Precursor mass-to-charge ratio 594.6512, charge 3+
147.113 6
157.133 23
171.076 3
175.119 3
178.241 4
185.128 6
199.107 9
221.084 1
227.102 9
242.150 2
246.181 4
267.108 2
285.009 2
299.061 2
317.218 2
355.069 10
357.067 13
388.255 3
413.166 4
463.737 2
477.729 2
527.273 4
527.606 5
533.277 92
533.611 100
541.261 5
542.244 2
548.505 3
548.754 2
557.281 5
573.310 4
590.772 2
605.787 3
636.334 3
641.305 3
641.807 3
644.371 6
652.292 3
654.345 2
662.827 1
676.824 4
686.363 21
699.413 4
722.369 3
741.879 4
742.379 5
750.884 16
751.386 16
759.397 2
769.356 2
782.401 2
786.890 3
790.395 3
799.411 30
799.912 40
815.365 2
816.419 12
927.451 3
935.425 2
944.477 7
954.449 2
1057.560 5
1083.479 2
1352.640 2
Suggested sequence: AIPEGEKIQGDGAQAAVK
Probability: 99%
Modifications: none
Elemental formula: C76H128N22O27
Calculated monoisotopic mass: 1780.9319 Da
Cleavages seen: 12 of 17
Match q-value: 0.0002
Protein match: Calcium/calmodulin-dependent protein kinase type IV (CAMK4, Q16566)
Residues: 371-388
Species: Homo sapiens
Measured neutral mass: 1780.932 Da
Stretches of unproven order: A1-I2, G5-K7, G12-Q14
Labelled peaks:
y1	147.113
y2	246.181
y3	317.218
y4	388.255
y7	644.371
y8	759.397
y9	816.419
y10	944.477
y11	1057.560
y14²⁺	686.363
y15²⁺	750.884
y16²⁺	799.411
y16³⁺	533.277
b2	185.128
y10-NH3	927.451
y10-H2O²⁺	463.737
y15-H2O²⁺	741.879
a2	157.133
int. AAV	242.150
int. PEGE	413.166
int. PEGEK	541.261
int. PEGEKI	654.345
y16³⁺ isotope	533.611
y15-H2O²⁺ isotope	742.379
y15²⁺ isotope	751.386
y16²⁺ isotope	799.912

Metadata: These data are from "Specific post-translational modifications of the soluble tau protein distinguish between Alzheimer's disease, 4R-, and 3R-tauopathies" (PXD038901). Sample from Homo sapiens. Sample conditions: material: post mortem brain cortex. Proteins were digested with trypsin. Which instrument and fragmentation? Orbitrap Fusion Lumos and HCD.